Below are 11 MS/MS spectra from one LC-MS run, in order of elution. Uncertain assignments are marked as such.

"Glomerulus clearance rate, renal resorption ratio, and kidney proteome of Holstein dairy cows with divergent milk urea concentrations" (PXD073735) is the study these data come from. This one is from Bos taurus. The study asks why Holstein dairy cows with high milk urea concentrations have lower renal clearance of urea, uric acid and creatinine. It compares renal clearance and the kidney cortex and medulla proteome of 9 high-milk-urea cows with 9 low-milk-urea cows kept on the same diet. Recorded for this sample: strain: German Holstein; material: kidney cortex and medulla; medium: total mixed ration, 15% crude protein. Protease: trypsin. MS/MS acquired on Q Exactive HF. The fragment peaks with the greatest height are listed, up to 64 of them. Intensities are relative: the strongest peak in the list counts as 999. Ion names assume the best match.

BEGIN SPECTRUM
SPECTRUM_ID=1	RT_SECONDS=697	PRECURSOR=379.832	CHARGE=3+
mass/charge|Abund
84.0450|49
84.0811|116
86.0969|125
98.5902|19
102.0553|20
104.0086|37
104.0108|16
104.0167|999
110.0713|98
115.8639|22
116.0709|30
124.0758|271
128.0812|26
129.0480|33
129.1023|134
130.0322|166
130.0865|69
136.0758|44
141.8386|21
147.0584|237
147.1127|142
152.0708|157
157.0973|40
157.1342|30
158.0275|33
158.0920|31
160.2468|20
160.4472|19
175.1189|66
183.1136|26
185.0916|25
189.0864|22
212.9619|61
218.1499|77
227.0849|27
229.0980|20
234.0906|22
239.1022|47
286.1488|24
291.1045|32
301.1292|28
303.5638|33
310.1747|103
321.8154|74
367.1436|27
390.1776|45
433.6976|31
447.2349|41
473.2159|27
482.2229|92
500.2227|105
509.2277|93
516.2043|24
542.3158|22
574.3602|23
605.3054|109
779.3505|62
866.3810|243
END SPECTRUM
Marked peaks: 84.0811 Imm-K-NH3 | 110.0713 Imm-H | 129.1023 y1-H2O | 130.0865 y1-NH3 | 136.0758 Imm-Y | 147.0584 a1 | 147.1127 y1 | 310.1747 y2 | 321.8154 y8+++ | 390.1776 y6++ | 433.6976 y7++ | 447.2349 y3 | 473.2159 y8-H2O++ | 482.2229 y8++ | 605.3054 y5 | 779.3505 y6 | 866.3810 y7
Best hit: C[Propionamide]PSC[Propionamide]GTHYK (0.99)
Intensity explained: 36% | Cleavages seen: 7 of 8 | Neutral mass: 1136.474 Da

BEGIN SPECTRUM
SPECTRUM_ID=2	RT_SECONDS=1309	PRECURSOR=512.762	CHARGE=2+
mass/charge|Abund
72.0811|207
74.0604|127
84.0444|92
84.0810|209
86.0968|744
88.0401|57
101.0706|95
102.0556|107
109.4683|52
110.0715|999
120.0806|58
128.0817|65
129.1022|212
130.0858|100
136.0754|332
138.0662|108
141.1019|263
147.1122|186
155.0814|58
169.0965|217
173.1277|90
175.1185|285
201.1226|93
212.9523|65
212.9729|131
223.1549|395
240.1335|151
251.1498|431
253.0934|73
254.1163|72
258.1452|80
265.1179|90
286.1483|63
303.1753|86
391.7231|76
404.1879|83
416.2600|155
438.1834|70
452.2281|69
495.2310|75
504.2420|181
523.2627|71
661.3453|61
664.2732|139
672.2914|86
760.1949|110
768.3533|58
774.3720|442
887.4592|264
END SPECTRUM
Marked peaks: 84.0444 Imm-E-H2O | 86.0968 Imm-L/I | 88.0401 Imm-D | 101.0706 Imm-Q | 102.0556 Imm-E | 110.0715 Imm-H | 175.1185 y1 | 223.1549 a2 | 251.1498 b2 | 286.1483 y2-NH3 | 303.1753 y2 | 416.2600 y3 | 774.3720 y6 | 887.4592 y7
Best hit: HLNEDLQR (0.99)
Intensity explained: 51% | Cleavages seen: 5 of 7 | Neutral mass: 1023.509 Da

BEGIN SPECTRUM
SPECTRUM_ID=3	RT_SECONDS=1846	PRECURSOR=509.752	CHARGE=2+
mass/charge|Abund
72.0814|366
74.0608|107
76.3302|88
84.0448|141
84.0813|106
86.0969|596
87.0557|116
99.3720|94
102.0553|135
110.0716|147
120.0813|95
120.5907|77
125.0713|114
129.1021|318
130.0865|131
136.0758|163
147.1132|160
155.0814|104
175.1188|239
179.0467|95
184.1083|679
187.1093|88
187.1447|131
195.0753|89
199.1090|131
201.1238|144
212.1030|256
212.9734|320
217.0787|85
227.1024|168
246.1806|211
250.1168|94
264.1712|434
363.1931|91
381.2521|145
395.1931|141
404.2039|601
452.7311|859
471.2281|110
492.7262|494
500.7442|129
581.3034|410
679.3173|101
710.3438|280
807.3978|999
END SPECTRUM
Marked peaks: 74.0608 Imm-T | 84.0448 Imm-E-H2O | 87.0557 a1 | 102.0553 Imm-E | 120.0813 Imm-F | 175.1188 y1 | 184.1083 a2 | 195.0753 b2-NH3 | 199.1090 int. PE-CO | 212.1030 b2 | 227.1024 int. PE | 363.1931 y3 | 395.1931 y7-H2O++ | 404.2039 y7++ | 452.7311 y8++ | 500.7442 p-H2O++ | 581.3034 y5 | 710.3438 y6 | 807.3978 y7
Best hit: NPPEAFTSR (0.99)
Intensity explained: 54% | Cleavages seen: 6 of 8 | Neutral mass: 1017.489 Da

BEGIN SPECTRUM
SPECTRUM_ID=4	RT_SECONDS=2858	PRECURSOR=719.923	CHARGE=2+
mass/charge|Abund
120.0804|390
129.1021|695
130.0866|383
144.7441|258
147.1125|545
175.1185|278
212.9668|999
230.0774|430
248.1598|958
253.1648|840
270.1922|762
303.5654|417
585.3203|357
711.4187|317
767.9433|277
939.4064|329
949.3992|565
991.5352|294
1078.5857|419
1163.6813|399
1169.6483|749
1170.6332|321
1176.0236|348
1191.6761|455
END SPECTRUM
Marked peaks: 129.1021 y1-H2O | 130.0866 y1-NH3 | 147.1125 y1 | 248.1598 y2 | 253.1648 b2-NH3 | 270.1922 b2 | 585.3203 y12++ | 711.4187 p-NH3++ | 1078.5857 b11 | 1163.6813 a12 | 1169.6483 y12 | 1191.6761 b12
Best hit: LRPPLSGAQASITK (0.90)
Intensity explained: 58% | Cleavages seen: 4 of 13 | Neutral mass: 1437.831 Da

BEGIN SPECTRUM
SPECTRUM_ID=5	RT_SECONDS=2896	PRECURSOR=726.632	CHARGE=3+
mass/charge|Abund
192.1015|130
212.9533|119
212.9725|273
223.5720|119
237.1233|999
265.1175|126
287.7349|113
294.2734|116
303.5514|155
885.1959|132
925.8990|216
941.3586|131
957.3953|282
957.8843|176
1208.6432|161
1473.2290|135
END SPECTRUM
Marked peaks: 237.1233 a2 | 265.1175 b2 | 957.3953 y16++
Best hit: TYAGMMHSSC[Propionamide]QQEMM[Oxidation]DIK (0.20); TYAGMMHSSC[Propionamide]QQEM[Oxidation]MDIK (0.15); TYAGMM[Oxidation]HSSC[Propionamide]QQEMMDIK (0.15); TYAGM[Oxidation]MHSSC[Propionamide]QQEMMDIK (0.15)
The fragments leave the site open.
Neutral mass: 2176.874 Da

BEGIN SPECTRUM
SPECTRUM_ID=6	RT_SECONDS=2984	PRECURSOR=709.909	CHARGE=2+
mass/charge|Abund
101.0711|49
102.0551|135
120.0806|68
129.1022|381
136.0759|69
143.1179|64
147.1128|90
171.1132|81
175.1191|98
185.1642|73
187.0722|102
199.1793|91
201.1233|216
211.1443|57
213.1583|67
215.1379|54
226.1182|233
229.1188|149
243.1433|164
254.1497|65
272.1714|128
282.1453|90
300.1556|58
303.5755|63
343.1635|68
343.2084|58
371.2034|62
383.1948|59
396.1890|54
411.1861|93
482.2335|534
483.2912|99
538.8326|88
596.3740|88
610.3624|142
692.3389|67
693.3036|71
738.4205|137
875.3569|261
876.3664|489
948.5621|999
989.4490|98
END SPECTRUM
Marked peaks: 101.0711 Imm-Q | 175.1191 y1 | 201.1233 a2 | 229.1188 b2 | 272.1714 y2 | 343.1635 b3 | 343.2084 y3 | 538.8326 y10++ | 610.3624 y6 | 738.4205 y7 | 948.5621 y9
Best hit: DLNKPIQGPLAPR (0.99)
Intensity explained: 35% | Cleavages seen: 8 of 12 | Neutral mass: 1417.803 Da

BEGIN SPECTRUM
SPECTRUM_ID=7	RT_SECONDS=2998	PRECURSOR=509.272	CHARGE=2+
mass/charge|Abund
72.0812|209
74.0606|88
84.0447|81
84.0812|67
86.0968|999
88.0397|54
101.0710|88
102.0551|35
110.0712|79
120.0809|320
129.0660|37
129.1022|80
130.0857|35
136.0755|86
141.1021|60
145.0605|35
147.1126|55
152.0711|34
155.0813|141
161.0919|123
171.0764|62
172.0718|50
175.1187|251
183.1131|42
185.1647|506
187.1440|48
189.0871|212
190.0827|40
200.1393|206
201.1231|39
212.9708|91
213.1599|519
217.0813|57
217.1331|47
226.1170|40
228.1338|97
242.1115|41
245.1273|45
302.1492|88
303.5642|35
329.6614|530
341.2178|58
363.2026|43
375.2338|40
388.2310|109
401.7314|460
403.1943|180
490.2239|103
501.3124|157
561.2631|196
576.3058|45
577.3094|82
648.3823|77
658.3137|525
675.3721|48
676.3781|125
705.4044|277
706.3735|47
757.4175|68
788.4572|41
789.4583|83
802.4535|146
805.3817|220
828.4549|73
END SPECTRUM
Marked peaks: 72.0812 Imm-V | 84.0447 Imm-E-H2O | 86.0968 Imm-L/I | 88.0397 Imm-D | 102.0551 Imm-E | 120.0809 Imm-F | 175.1187 y1 | 185.1647 a2 | 213.1599 b2 | 217.1331 int. FP-CO | 245.1273 int. FP | 329.6614 y6++ | 403.1943 y7++ | 490.2239 y4 | 561.2631 y5 | 658.3137 y6 | 805.3817 y7
Best hit: IVFPAAEDR (0.99)
Intensity explained: 54% | Cleavages seen: 5 of 8 | Neutral mass: 1016.529 Da
Probable second peptide in the scan: DTPGFIVNR (2+), giving 217.0813 b2 | 388.2310 y3 | 501.3124 y4 | 648.3823 y5 | 705.4044 y6 | 802.4535 y7

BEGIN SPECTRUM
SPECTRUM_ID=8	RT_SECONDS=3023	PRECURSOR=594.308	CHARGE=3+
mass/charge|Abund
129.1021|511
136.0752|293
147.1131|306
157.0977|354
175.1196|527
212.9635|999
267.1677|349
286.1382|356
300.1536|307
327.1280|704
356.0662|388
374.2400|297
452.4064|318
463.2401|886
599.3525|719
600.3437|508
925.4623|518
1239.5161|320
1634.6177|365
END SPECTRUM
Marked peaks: 129.1021 a2 | 147.1131 y1 | 157.0977 b2 | 286.1382 b3 | 300.1536 int. GEL | 327.1280 int. PND | 374.2400 y3 | 463.2401 y8++ | 599.3525 y5
Best hit: VGELQELSPNDPQVQK (0.90)
Intensity explained: 49% | Cleavages seen: 6 of 15 | Neutral mass: 1779.902 Da

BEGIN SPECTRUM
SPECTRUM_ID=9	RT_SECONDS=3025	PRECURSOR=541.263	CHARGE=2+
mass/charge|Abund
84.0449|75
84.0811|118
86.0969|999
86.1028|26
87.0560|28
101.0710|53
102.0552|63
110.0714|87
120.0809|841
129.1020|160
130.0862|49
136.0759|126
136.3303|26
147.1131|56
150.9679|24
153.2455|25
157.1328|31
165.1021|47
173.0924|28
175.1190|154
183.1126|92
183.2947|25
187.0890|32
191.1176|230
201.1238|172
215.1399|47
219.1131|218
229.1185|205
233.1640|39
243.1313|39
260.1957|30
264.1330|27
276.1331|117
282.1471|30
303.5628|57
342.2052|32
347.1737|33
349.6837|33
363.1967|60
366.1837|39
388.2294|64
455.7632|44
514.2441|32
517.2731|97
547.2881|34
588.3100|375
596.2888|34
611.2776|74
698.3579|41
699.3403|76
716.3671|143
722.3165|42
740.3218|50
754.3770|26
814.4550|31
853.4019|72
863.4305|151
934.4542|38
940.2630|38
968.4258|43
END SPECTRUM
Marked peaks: 84.0449 Imm-E-H2O | 86.0969 Imm-L/I | 102.0552 Imm-E | 175.1190 y1 | 201.1238 a2 | 229.1185 b2 | 342.2052 b3 | 363.1967 y3 | 611.2776 y5 | 722.3165 y6-H2O | 740.3218 y6 | 853.4019 y7 | 968.4258 y8
Best hit: LDLETM[Oxidation]STR (0.99)
Intensity explained: 34% | Cleavages seen: 6 of 8 | Neutral mass: 1080.511 Da
Probable second peptide in the scan: FAFQAEVNR (2+), giving 219.1131 b2 | 388.2294 y3 | 517.2731 y4 | 588.3100 y5 | 716.3671 y6 | 863.4305 y7

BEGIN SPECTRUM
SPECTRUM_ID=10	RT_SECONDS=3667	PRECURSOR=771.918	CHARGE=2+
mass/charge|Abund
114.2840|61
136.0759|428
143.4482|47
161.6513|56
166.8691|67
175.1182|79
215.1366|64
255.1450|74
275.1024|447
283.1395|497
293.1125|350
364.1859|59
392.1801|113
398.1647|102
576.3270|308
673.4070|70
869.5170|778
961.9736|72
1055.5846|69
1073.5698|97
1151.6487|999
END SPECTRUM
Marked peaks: 136.0759 Imm-Y | 175.1182 y1 | 275.1024 b2-H2O | 283.1395 int. PGQ | 293.1125 b2 | 364.1859 a3 | 392.1801 b3 | 576.3270 y11++ | 869.5170 y8 | 1151.6487 y11
Best hit: [Acetyl]-SYVPGQPVTAVVQR (0.90)
Intensity explained: 84% | Cleavages seen: 4 of 13 | Neutral mass: 1541.821 Da

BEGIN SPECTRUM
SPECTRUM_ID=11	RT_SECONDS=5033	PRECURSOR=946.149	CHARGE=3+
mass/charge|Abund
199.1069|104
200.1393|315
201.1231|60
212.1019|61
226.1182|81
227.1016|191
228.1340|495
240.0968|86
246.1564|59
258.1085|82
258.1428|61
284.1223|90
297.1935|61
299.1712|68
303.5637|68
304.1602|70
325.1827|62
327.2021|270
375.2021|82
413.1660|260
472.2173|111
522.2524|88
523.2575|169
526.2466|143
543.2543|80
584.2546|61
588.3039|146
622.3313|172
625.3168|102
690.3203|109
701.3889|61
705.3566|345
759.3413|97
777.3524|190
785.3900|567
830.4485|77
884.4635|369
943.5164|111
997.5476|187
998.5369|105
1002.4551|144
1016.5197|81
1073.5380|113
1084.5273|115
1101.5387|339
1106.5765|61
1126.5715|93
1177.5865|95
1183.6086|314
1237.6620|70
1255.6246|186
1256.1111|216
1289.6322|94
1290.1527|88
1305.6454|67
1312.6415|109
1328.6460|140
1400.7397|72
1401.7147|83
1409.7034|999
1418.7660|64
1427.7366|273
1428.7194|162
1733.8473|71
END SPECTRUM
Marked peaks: 199.1069 int. PE-CO | 200.1393 a2 | 226.1182 int. PAG | 227.1016 int. PE | 228.1340 b2 | 246.1564 y2 | 284.1223 int. PEG | 327.2021 b3 | 413.1660 int. PEGE | 472.2173 int. PPYN | 523.2575 y4 | 526.2466 int. PEGEL | 543.2543 int. PPYNA | 622.3313 y5 | 625.3168 int. PEGELV | 690.3203 int. PPYNAF | 705.3566 y12++ | 785.3900 y6 | 884.4635 y7 | 997.5476 y8 | 1016.5197 b9 | 1126.5715 y9 | 1183.6086 y10 | 1255.6246 y23++ | 1312.6415 y11 | 1328.6460 b13 | 1409.7034 y12 | 1427.7366 b14
Best hit: NIVPPYNAFSPAGVPEGELVYVNYAR (0.99)
Intensity explained: 64% | Cleavages seen: 14 of 25 | Neutral mass: 2835.425 Da